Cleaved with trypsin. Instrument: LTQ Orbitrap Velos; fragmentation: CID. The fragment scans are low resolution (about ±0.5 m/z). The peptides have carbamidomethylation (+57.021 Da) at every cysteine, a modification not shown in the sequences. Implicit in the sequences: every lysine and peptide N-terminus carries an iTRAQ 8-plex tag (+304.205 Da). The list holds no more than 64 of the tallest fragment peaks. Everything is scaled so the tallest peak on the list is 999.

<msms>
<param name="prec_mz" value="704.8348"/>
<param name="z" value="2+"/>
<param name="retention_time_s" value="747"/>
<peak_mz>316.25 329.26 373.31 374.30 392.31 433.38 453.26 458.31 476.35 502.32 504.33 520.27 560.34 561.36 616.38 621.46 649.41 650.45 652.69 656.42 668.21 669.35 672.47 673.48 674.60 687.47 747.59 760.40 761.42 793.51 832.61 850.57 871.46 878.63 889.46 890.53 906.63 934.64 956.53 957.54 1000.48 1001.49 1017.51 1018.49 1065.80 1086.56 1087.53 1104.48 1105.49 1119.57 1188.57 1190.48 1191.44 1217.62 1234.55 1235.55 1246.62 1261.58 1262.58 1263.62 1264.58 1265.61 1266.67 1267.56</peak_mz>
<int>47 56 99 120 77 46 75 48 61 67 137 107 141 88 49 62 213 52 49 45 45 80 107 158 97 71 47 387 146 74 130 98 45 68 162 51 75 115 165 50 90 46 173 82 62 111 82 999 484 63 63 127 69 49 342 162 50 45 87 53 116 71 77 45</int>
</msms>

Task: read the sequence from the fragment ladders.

The precursor at m/z 704.8348, charge 2+, has a neutral mass of 1407.655 Da.

y series read C-terminus first; origin at water plus a proton (19.018):
y ion 453.26: +434.24 = a stretch of undetermined residues
y ion 616.38: +163.12 = Y
y ion 673.48: +57.10 = G
y ion 760.40: +86.92 = S
y ion 889.46: +129.06 = E
y ion 1017.51: +128.05 = Q
How far from the last y ion to MH+? 391.15 = S with the terminal +304.21

From a start of one proton (1.007), the b ions read from the N-terminal end:
b1 392.31: +391.30 = S with the terminal +304.21
b2 520.27: +127.96 = Q
b3 649.41: +129.14 = E
b5 793.51: +144.10 = perhaps G + S (order unknown)
b6 956.53: +163.02 = Y
b7 1119.57: +163.04 = Y
b8 1234.55: +114.98 = D
Difference between MH+ less water and the last b ion: 156.10 = R

The matched peptide is SQESGYYDR, calculated mass 1407.657 Da.

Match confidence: very strong
Fragment ions:
760.40  y6
1234.55  b8
649.41  b3
1017.51  y8
956.53  b6
889.46  y7
1235.55  b8 isotope
673.48  y5
761.42  y6 isotope
520.27  b2
1000.48  y8-NH3
1018.49  y8 isotope
392.31  b1
453.26  y3
793.51  b5
502.32  b2-H2O
1119.57  b7
621.46  a3
650.45  b3 isotope
890.53  y7 isotope
957.54  b6 isotope
1217.62  b8-NH3
616.38  y4
1001.49  y8-NH3 isotope
656.42  y5-NH3
871.46  y7-H2O